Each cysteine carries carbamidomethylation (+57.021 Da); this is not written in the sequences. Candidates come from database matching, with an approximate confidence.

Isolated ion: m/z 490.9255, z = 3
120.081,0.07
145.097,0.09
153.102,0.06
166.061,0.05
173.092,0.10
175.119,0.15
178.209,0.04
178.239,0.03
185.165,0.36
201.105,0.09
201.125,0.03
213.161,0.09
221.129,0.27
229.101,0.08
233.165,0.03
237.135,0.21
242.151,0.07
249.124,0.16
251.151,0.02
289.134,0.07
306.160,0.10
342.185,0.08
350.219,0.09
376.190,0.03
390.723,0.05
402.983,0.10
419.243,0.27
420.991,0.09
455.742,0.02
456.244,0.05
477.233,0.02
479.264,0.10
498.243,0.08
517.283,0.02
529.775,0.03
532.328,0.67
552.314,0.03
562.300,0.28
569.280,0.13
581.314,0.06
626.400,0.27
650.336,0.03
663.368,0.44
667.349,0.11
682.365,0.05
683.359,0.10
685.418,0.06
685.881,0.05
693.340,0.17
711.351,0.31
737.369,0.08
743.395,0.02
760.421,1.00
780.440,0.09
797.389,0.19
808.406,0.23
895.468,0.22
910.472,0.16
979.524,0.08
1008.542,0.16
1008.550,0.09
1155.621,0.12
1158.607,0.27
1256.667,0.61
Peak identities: [(175.119, "y1 +R"), (306.160, "y2 +M"), (419.243, "y3 +I"), (532.328, "y4 +L"), (663.368, "y5 +M"), (760.421, "y6 +P"), (237.135, "b2 +VH"), (350.219, "b3 +L"), (479.264, "b4 +E"), (711.351, "b6 +TM"), (808.406, "b7 +P"), (289.134, "y2-17"), (743.395, "y6-17"), (562.300, "b5-18"), (693.340, "b6-18"), (683.359, "a6"), (201.105, "int(MP-28)"), (229.101, "int(MP)"), (251.151, "int(HL)"), (342.185, "int(PML)")]
Top hit: VHLETMPMLIMR - 99%
Calculated monoisotopic mass: 1469.7557 Da; Mass error: -0.7 ppm; Backbone bonds with an ion: 9 of 11; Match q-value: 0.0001; Measured neutral mass: 1469.755 Da; Order not shown by the fragments: V1-H2, T5-M6

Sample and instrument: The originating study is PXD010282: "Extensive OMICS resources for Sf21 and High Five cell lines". The study covers Spodoptera frugiperda and Trichoplusia ni. Conditions of this sample: strain: High Five; material: cells; extract: tryptic peptides, high pH reversed-phase prefractionated; method: MaxQuant Andromeda peak list, HCD FTMS. The proteins had been digested by trypsin. Fragment m/z values are singly charged equivalents where a charge could be assigned, and as recorded otherwise.